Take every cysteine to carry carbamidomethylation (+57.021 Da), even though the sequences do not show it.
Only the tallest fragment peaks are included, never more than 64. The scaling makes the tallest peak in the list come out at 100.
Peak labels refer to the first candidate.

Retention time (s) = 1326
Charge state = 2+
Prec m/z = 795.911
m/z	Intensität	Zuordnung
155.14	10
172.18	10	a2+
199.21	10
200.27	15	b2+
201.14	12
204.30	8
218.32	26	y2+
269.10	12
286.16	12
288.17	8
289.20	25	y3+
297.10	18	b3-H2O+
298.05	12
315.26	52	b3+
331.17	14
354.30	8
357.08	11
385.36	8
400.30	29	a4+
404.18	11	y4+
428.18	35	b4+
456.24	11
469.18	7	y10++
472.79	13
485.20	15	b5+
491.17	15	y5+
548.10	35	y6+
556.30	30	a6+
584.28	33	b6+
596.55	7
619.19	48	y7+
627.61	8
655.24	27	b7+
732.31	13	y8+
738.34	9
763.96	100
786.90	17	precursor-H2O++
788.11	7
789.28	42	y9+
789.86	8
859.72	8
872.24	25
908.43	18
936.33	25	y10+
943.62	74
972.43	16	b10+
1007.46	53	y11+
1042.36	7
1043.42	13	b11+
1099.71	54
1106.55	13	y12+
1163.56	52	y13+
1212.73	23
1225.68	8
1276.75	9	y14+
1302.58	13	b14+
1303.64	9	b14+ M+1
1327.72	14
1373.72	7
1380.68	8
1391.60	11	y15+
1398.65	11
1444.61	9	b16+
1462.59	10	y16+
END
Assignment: KADIGVAM[Oxidation]GIAGSDAAK (secure, 99%)
Mods: oxidation on M8 | Molecular formula: C66H115N19O24S | Monoisotopic mass: 1589.8083 Da | Bonds covered: 16 of 16 | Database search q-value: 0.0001 | Source protein: Potassium-transporting ATPase alpha chain 1 (ATP4A, P20648) | Position in protein: 738-754 | Organism: Homo sapiens

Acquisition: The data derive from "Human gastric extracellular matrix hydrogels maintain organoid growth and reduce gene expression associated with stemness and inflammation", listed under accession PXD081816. Sample source (organism): Homo sapiens. The study develops a hydrogel from decellularized human gastric tissue (hgECM) as a growth matrix for human gastric organoids, comparing it with Matrigel. Proteomics profiled decellularized gastric tissue and matched hgECM hydrogels from three donors to define their composition. Recorded for this sample: clinical group: normal; extract: chloroform/methanol precipitated protein, tryptic digest. Proteolysis: trypsin. The measurements were made on Orbitrap Eclipse. Expect fragment mass errors of up to 0.5 m/z.